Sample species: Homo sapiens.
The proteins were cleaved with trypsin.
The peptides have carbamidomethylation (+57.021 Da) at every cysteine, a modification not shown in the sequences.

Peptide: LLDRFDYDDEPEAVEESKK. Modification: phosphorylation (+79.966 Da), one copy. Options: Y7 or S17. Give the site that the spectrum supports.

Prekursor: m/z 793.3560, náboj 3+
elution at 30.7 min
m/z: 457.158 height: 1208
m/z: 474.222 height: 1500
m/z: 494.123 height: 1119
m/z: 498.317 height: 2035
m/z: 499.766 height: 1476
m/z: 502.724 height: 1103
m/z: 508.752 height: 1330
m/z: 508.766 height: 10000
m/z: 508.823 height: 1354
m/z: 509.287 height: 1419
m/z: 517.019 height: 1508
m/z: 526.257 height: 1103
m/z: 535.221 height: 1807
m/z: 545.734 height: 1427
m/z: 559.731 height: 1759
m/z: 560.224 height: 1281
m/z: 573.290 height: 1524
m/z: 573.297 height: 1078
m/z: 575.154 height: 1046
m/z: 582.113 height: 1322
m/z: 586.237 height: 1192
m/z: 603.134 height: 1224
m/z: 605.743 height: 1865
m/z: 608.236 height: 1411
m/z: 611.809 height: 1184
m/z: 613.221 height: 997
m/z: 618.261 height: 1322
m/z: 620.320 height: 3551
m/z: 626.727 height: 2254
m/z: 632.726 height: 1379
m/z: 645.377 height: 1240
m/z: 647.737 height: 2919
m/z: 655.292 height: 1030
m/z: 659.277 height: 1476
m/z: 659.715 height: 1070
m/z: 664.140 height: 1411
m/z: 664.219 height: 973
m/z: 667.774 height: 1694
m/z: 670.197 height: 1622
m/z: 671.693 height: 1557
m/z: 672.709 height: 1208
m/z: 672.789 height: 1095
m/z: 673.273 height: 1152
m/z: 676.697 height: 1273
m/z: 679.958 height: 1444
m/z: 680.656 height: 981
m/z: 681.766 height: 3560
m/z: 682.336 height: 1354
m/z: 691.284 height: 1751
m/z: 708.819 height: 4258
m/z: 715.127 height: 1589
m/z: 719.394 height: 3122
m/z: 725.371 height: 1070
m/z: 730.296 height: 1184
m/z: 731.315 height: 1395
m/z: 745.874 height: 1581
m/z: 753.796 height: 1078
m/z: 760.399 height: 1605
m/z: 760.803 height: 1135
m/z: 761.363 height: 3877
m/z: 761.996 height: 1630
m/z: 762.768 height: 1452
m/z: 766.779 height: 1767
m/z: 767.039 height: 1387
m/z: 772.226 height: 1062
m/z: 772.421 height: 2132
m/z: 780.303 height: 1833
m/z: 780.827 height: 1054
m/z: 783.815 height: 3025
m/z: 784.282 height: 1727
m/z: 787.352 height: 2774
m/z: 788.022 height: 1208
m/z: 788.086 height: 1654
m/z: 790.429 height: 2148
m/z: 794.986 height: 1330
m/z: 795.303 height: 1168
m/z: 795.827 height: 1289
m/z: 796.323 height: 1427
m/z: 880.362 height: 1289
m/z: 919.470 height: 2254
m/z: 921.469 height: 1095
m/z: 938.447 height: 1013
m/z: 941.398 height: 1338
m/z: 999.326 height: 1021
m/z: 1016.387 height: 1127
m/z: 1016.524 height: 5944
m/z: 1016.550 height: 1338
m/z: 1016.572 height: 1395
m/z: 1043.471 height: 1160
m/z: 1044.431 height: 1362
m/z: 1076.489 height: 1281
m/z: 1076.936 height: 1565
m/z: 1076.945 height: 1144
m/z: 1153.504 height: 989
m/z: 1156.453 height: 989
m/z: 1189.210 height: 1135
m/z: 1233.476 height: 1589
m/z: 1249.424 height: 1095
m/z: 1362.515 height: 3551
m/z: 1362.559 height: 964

There is a fit between y9++ at 508.766, b10++ at 681.766 and y9+ at 1016.524 and Y7, and none between y9++ at 508.766, b10++ at 681.766 and y9+ at 1016.524 and S17. The location is Y7: LLDRFDY[Phospho]DDEPEAVEESKK.

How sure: 0.99
What each peak is:
- y5+, 620.320
- y6+, 719.394
- y7+, 790.429
- y8+, 919.470
- y9+, 1016.524
- y9++, 508.766
- y10++, 573.290
- b5+, 645.377
- b6+, 760.399
- b8++, 559.731
- b9+, 1233.476
- b10+, 1362.515
- b10++, 681.766
- b11++, 730.296
- y7-H2O+, 772.421
- y9-H2O++, 499.766
- b9-H2O++, 608.236
- prec-H2O+++, 787.352
- DDEP internal, 457.158
- EESK internal, 474.222
- Y[Phospho]DDE internal, 603.134
- PEAVEE internal, 655.292